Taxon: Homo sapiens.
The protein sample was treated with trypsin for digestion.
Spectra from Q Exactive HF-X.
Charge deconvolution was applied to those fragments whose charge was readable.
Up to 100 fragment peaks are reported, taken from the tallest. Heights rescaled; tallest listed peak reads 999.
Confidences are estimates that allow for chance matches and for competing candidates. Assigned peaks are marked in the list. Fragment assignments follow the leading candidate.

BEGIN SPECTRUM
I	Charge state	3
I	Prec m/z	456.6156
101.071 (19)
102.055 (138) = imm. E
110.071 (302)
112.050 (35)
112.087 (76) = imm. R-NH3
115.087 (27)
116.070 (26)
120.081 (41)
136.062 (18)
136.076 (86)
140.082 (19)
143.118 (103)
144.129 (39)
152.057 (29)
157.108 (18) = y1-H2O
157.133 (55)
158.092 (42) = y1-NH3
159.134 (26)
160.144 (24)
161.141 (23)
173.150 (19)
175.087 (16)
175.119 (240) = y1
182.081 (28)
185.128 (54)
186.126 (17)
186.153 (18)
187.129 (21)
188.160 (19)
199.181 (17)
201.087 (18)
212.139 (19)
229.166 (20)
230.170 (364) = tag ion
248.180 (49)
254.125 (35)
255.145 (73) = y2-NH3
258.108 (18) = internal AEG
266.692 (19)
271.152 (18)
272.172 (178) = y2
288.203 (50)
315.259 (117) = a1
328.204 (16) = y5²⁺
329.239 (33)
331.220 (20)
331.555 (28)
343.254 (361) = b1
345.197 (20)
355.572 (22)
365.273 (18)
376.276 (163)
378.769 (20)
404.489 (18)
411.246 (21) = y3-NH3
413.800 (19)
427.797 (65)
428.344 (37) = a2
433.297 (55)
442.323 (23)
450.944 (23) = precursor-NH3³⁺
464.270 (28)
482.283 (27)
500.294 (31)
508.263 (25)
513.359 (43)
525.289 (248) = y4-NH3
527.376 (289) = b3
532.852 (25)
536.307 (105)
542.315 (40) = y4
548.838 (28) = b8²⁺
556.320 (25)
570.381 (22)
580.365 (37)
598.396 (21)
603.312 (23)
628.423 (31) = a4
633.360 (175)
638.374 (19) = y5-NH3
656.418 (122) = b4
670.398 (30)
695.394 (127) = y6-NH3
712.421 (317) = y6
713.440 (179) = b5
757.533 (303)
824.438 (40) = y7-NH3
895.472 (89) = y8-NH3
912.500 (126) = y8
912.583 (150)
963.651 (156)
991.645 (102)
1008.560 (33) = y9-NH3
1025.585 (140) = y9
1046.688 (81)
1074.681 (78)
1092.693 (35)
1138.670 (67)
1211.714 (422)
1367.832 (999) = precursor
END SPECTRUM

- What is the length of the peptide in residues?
  A total of 10 residues.

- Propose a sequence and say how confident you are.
  [+229.1629]-LLAEGINRPR (0.99)